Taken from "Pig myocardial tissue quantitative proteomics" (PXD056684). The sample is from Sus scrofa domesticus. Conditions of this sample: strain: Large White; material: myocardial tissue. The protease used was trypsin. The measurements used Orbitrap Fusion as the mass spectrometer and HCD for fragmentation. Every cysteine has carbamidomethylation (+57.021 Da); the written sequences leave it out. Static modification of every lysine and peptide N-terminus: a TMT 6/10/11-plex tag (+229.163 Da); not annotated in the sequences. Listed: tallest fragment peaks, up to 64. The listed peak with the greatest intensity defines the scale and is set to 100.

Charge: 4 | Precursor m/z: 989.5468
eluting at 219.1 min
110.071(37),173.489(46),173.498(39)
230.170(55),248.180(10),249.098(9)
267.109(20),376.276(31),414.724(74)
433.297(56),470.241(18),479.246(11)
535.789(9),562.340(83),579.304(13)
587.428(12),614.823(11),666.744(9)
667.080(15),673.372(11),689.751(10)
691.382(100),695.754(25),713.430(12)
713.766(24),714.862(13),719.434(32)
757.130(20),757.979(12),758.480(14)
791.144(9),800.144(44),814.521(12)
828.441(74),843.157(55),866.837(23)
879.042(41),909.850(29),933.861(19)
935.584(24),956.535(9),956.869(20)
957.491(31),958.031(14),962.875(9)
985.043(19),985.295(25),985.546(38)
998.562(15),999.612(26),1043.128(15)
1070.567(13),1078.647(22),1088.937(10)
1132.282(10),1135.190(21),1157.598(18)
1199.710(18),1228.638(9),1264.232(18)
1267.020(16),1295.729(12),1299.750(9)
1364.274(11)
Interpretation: KQLEAEKLELQSALEEAEASLEHEEGK
ID confidence: secure
Molecular formula: C161[13C]16H292N38[15N]4O58
Calculated monoisotopic mass: 3954.1609 Da
Intensity explained: 82%
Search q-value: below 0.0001
Order taken from the database: Q2-K7
Annotated peaks: 110.071 (H immonium), 230.170 (whole tag), 249.098 (internal EH-H2O), 267.109 (internal EH), 376.276 (y1+), 414.724 (y5++), 433.297 (y2+), 470.241 (y6-H2O++), 479.246 (y6++), 535.789 (y7++), 562.340 (y3+), 579.304 (y8++), 587.428 (b1+), 614.823 (y9++), 666.744 (b11+++), 667.080 (b11+++ isotope), 673.372 (y4-H2O+), 691.382 (y4+), 695.754 (b12+++), 714.862 (y11++), 719.434 (b13+++), 757.130 (b14+++), 757.979 (b7++), 758.480 (b7++ isotope), 800.144 (b15+++), 814.521 (b8++), 828.441 (y5+), 843.157 (b16+++), 866.837 (b17+++), 879.042 (b9++), 909.850 (b18+++), 935.584 (b10++), 957.491 (y6+), 985.043 (parent-H2O++++), 985.295 (parent-NH3++++), 985.546 (parent-NH3++++ isotope), 999.612 (b11++), 1043.128 (b12++), 1070.567 (y7+), 1078.647 (b13++), 1088.937 (b23+++), 1135.190 (b14++), 1157.598 (y8+), 1199.710 (b15++), 1228.638 (y9+), 1264.232 (b16++), 1299.750 (b17++), 1364.274 (b18++)